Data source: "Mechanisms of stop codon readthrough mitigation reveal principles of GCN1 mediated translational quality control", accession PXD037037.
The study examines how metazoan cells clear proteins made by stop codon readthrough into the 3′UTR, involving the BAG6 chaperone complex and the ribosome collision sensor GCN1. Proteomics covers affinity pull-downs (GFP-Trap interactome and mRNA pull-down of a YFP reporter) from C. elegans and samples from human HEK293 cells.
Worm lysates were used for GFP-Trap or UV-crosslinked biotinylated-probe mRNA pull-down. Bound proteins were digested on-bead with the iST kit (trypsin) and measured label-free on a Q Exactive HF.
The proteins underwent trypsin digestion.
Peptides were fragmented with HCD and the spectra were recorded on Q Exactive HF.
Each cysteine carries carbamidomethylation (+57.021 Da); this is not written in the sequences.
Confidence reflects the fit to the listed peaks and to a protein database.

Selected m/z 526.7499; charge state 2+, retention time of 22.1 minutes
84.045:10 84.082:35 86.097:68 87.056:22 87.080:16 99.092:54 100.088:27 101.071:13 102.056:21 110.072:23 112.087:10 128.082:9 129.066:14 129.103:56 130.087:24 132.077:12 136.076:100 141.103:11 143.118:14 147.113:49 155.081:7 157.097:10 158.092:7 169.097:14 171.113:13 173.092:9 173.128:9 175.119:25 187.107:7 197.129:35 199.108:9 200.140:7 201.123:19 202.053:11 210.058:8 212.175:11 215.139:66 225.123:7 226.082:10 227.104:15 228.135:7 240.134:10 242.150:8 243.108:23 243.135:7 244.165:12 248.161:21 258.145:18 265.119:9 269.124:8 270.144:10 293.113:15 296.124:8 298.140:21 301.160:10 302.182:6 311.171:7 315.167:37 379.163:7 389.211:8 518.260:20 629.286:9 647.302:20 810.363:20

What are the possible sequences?
#1 EIYEENQK: high

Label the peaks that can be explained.
84.045 is E-H2O immonium | 84.082 is K-NH3 immonium | 86.097 is L/I immonium | 87.056 is N immonium | 101.071 is Q immonium | 102.056 is a1 | 129.103 is y1-H2O | 130.087 is y1-NH3 | 136.076 is Y immonium | 147.113 is y1 | 215.139 is a2 | 225.123 is b2-H2O | 243.135 is b2 | 258.145 is y2-NH3 | 389.211 is y3 | 518.260 is y4 | 629.286 is y5-H2O | 647.302 is y5 | 810.363 is y6